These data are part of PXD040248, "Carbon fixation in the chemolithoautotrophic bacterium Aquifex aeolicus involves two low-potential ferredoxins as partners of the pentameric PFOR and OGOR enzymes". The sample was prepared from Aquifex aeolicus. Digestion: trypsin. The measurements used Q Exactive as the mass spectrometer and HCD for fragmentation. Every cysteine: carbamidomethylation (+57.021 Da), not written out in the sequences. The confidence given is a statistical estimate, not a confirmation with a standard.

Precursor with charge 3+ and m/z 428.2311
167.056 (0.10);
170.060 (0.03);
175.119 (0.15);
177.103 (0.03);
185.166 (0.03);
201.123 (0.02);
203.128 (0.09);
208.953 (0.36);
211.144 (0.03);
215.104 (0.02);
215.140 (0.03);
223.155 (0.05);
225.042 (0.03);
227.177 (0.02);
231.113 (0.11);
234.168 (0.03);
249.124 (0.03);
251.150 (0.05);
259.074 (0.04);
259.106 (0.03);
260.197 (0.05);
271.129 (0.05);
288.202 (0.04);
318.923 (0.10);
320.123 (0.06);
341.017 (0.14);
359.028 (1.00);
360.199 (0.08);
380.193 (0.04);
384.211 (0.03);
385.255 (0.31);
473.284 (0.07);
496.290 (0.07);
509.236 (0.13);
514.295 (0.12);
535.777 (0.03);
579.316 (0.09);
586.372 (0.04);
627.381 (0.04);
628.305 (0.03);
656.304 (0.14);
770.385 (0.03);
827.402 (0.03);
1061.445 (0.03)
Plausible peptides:
1. HLEEFLEPIR [99%]
Mods: none
Error: -0.2 ppm
Explained intensity: 29%
Cleavages seen: 8 of 9
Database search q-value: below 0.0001
Source protein: Tryptophan--tRNA ligase (trpS, O67115)
Location: 344-353
Species: Aquifex aeolicus
Precursor neutral mass: 1281.671 Da
Fragment annotation: y3 at 385.26, y1 at 175.12, b5 at 656.30, b4 at 509.24, y4 at 514.30, y4-H2O at 496.29, b2 at 251.15, a2 at 223.16, b3 at 380.19, y2 at 288.20, y5 at 627.38, a5 at 628.31